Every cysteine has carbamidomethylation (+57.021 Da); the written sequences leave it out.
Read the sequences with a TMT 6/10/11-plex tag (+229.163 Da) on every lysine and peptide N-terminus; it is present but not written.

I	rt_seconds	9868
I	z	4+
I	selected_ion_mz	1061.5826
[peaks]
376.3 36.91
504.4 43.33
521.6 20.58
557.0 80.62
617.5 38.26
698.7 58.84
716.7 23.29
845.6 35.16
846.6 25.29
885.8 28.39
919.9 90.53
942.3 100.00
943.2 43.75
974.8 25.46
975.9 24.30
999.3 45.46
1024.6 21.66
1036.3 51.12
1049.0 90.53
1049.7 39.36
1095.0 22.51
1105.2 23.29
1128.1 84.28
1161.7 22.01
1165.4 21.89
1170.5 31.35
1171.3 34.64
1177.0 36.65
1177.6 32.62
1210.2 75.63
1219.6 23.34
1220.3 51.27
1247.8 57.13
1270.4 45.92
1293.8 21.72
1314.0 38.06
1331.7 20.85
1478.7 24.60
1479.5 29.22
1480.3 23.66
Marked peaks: y1 376.3 | y2 504.4 | y3 617.5 | y4 716.7 | y5 845.6 | b8 2+ 557.0 | b11 2+ 698.7 | b15 2+ 942.3 | b19 2+ 1170.5 | b20 2+ 1219.6 | b21 2+ 1270.4 | b22 2+ 1314.0 | b26 2+ 1478.7 | b14 2+ or b6 885.8
Leading candidate: RLVEGTINPGETCLIIEDVVTSGSSVLETVEVLQK, 90%
PTMs: only the fixed ones | Formula: C179[13C]8H318N44[15N]2O62S | Precursor mass error: -1.4 ppm | Bond coverage: 13 of 34 | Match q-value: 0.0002 | Observed mass: 4242.301 Da | Order not shown by the fragments: R1-N8, P9-E11, T12-I15, I16-V19, G23-V26, L27-V30

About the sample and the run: Sample from Homo sapiens. Proteins were cut into peptides with trypsin. Setup: Orbitrap Fusion Lumos, CID. Fragment tolerance: 0.5 m/z.